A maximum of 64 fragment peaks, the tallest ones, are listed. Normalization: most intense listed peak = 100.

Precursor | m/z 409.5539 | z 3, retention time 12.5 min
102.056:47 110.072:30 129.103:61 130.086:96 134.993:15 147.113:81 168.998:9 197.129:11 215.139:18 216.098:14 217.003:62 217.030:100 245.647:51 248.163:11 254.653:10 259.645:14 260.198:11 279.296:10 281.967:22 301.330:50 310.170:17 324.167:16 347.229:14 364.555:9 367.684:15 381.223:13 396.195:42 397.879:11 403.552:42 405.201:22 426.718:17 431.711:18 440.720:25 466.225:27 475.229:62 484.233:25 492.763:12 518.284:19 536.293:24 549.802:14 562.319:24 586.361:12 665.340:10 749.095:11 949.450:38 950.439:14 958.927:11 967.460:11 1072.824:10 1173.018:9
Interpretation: Q(+0.98)IRHESGASIK [strong, 90%]
Mods: deamidation on Q1
Elemental formula: C51H87N17O18
Theoretical neutral mass: 1225.6415 Da
Precursor error: -1.3 ppm
Matched intensity: 62%
Protein's organism: Mus musculus
Neutral mass: 1225.640 Da
Residues whose order the peaks leave open: Q1-I2, R3-H4, S6-G7
Fragment matches: 147.11 = y1, 260.20 = y2, 347.23 = y3, 562.32 = y6, 492.76 = y9++, 536.29 = b4, 665.34 = b5, 405.20 = b7++, 440.72 = b8++, 967.46 = b9, 484.23 = b9++, 129.10 = y1-H2O, 130.09 = y1-NH3, 381.22 = b3-H2O, 518.28 = b4-H2O, 259.65 = b4-H2O++, 324.17 = b5-H2O++, 367.68 = b6-H2O++, 396.20 = b7-H2O++, 431.71 = b8-H2O++, 949.45 = b9-H2O, 950.44 = b9-NH3, 475.23 = b9-H2O++, 102.06 = a1, 215.14 = a2, 403.55 = precursor-H2O+++, 216.10 = SGA internal, 110.07 = immonium H

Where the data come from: Species: Mus musculus. Recorded for this sample: strain: C57BL/10J; extract: SDS lysate, MED FASP LysC and trypsin digest. Digestion protease: trypsin. The mass spectrometer used was Q Exactive HF, with HCD as the fragmentation method.